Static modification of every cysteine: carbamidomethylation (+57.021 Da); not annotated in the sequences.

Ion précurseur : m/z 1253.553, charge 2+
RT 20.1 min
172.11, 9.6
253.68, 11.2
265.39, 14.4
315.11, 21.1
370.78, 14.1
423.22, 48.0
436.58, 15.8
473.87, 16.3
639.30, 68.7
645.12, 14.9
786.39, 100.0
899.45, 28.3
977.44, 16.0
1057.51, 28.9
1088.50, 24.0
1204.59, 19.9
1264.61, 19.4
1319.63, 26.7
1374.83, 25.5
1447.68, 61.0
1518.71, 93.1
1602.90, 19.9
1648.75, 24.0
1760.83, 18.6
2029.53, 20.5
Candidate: DNTPGCTLEAQDFSALFSEFEK (fairly high)
Modifications: only the fixed ones
Molecular formula: C109H160N26O40S
Calculated monoisotopic mass: 2505.1006 Da
Matched intensity: 58%
Organism: Helicobacter pylori
Precursor neutral mass: 2505.091 Da
Peak labels: 315.11 int. PGC | 423.22 y3 | 639.30 y5 | 899.45 y7 | 1057.51 y9 | 1088.50 y19 2+ | 1204.59 y10 | 1319.63 y11 | 1447.68 y12 | 1518.71 y13 | 1760.83 y15

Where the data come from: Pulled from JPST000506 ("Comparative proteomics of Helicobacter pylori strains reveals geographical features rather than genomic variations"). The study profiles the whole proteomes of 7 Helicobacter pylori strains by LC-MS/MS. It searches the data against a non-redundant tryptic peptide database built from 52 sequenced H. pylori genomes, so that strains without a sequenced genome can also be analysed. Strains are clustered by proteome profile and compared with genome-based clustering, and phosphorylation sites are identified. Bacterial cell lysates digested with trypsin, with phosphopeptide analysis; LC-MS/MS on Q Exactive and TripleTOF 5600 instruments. Digestion: trypsin.